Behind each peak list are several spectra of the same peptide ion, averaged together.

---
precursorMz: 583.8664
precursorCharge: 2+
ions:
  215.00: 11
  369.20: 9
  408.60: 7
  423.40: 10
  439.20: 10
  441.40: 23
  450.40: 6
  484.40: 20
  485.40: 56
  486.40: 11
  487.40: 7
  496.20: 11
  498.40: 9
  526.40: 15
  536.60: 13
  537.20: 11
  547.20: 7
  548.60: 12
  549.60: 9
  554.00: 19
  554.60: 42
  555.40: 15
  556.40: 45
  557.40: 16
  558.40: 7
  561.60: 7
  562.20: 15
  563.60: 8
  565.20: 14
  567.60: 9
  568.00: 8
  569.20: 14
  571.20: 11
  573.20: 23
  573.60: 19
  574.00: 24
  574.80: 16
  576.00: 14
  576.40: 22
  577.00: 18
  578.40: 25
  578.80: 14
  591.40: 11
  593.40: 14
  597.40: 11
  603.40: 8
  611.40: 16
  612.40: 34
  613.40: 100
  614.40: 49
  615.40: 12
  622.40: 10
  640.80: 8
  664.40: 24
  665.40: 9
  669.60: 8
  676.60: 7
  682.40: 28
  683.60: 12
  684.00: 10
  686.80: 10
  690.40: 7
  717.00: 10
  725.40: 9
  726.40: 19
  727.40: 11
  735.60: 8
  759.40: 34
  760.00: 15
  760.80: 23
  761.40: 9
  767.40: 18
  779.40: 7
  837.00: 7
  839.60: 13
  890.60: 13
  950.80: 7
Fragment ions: 485.40 y(5), 556.40 y(6) +A, 613.40 y(7) +G, 726.40 y(8) +I, 839.60 y(9) +L, 441.40 b(4), 554.60 b(5) +I, 611.40 b(6) +G, 682.40 b(7) +A, 779.40 b(8) +P, 423.40 b(4)-H2O, 593.40 b(6)-H2O, 664.40 b(7)-H2O, 526.40 a(5), 486.40 y(5) isotope, 555.40 b(5) isotope, 557.40 y(6) isotope, 614.40 y(7) isotope, 665.40 b(7)-H2O isotope, 683.60 b(7) isotope, 727.40 y(8) isotope
Possible identities:
  TLILIGAPGVGR (prob. 0.99)
Modified residues: none
Elemental formula: C53H95N15O14
Monoisotopic mass: 1165.7183 Da
Matched intensity: 43%
Backbone bonds with an ion: 6 of 11

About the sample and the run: In terms of species, the sample is from Danio rerio. Fragmentation: CID. Low-resolution MS/MS; allow 0.5 m/z on fragment masses.